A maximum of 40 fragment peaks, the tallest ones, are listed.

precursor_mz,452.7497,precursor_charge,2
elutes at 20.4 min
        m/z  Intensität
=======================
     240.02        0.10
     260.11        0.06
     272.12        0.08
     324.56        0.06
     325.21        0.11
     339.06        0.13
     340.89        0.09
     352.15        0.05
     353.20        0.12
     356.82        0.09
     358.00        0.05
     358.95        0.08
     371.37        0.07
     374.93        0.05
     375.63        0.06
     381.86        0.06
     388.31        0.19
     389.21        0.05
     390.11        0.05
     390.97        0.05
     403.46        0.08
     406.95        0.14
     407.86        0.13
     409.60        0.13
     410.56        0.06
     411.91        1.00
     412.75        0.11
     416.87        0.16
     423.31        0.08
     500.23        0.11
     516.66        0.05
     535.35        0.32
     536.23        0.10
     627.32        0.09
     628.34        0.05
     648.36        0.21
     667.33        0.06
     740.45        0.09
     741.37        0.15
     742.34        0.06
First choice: QQIM[+15.9949]QLK
How sure: very strong
Other candidates: nothing close
Mods: oxidation on M4; Intensity explained: 37%; Organism: Homo sapiens; Measured neutral mass: 903.485 Da; Order not fixed by the main ion series: L6-K7
Labelled peaks:
ion	m/z
y2	260.11
y3	388.31
y4	535.35
y5	648.36
y3-NH3	371.37
b2-NH3	240.02
b3-H2O	352.15
b3-NH3	353.20
b4-NH3	500.23
b5-H2O	627.32
b6-H2O	740.45
b6-NH3	741.37
y3 isotope	389.21
y4 isotope	536.23
b6-NH3 isotope	742.34

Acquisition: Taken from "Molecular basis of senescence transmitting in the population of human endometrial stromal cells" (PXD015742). The analysed material came from Homo sapiens. Sample conditions: strain: endometrial stromal cells from menstrual blood; material: conditioned medium (secretome); treatment: untreated (young control); medium: serum-free DMEM/F12, 16 h conditioning. Proteins were proteolysed with trypsin. Measurements were performed with LTQ Orbitrap Velos as the instrument. Expect fragment mass errors of up to 0.5 m/z.